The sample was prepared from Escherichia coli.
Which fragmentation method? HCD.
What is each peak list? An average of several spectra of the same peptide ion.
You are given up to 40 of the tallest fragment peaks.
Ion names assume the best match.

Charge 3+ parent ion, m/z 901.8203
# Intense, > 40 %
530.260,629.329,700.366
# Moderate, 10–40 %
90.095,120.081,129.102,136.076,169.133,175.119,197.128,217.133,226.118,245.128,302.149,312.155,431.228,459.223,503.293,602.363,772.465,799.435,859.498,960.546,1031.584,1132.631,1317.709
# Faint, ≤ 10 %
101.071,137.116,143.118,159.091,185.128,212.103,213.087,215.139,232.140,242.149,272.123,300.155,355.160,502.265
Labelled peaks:
immonium Q 101.071
immonium F 120.081
a2 129.102
y1 175.119
y2 232.140
internal ALG 242.149
b3 272.123
internal PFG 302.149
y5 503.293
y6 602.363
y8 772.465
y9 859.498
y10 960.546
y11 1031.584
y12 1132.631
y14 1317.709
Candidates, best first:
* VGDFA(me3)VAVGNPFGLGQTATSGIVSALGR (prob. 0.90)
Elemental formula: C121H195N33O37
Intensity explained: 35%
Bonds covered: 11 of 27
Protein match: Periplasmic pH-dependent serine endoprotease DegQ (degQ, P39099)
Location: 164-191